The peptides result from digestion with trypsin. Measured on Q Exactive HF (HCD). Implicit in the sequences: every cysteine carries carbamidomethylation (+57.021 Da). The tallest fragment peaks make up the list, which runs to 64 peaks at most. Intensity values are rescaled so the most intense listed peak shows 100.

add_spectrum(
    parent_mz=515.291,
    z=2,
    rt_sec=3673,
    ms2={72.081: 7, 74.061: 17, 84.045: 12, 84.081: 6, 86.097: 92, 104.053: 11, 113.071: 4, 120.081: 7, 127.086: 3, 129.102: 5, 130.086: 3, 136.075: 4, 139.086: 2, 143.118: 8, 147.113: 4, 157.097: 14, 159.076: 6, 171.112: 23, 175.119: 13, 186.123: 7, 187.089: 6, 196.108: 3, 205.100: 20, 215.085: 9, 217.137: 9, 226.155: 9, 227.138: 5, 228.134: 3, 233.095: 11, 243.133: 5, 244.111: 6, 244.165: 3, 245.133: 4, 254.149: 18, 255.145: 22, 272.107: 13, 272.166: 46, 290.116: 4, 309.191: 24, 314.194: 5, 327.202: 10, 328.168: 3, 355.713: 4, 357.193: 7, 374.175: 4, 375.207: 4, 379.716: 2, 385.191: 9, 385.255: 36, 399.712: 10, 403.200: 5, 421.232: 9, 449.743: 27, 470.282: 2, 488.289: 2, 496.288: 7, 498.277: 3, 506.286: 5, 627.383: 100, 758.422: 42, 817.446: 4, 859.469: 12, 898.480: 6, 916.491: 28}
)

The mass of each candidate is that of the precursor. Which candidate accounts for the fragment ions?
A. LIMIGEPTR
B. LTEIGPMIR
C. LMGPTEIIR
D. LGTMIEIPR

Option D, LGTMIEIPR. Matching the b and y ions to the spectrum gives 2 for A, 2 for B, 3 for C and 9 for D.

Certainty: high
Peak assignments:
74.06 → imm T
84.05 → imm E-H2O
86.10 → imm L/I
104.05 → imm M
143.12 → a2+
159.08 → int(GT)
171.11 → b2+
175.12 → y1+
205.10 → int(TM-CO)
215.09 → int(TM-H2O)
217.14 → int(MI-CO)
233.10 → int(TM)
243.13 → int(IE)
244.17 → a3+
245.13 → int(MI)
254.15 → b3-H2O+
255.15 → y2-NH3+
272.11 → int(GTM-H2O)
290.12 → int(GTM)
314.19 → y5++
374.18 → int(MIE)
375.21 → a4+
379.72 → y6++
385.19 → b4-H2O+
385.26 → y3+
403.20 → b4+
421.23 → y7-H2O++
449.74 → y8-H2O++
496.29 → y4-H2O+
498.28 → b5-H2O+
506.29 → p-H2O++
627.38 → y5+
859.47 → y7+
898.48 → y8-H2O+
916.49 → y8+